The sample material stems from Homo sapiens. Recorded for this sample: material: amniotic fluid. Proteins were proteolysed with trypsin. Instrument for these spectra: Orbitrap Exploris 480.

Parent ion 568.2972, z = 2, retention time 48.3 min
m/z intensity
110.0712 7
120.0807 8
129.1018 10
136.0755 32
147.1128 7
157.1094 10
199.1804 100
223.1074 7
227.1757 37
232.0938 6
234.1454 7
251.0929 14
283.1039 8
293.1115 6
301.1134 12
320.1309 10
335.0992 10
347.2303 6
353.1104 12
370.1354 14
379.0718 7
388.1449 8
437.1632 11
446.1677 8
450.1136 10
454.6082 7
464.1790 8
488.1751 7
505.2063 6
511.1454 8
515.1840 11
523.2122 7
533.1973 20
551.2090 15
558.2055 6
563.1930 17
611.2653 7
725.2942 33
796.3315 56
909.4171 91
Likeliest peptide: LILANC(+45.99)DISK 0.99
Chemical formula: C48H86N12O15S2; Theoretical neutral mass: 1134.5777 Da; Error: +1.9 ppm; Explained intensity: 55%; Organism: Homo sapiens; Precursor neutral mass: 1134.580 Da
Annotated peaks: 129.1018 y1-H2O | 147.1128 y1 | 199.1804 a2 | 227.1757 b2 | 234.1454 y2 | 347.2303 y3 | 379.0718 int(NC(+45.99)D) | 450.1136 int(ANC(+45.99)D) | 725.2942 y6 | 796.3315 y7 | 909.4171 y8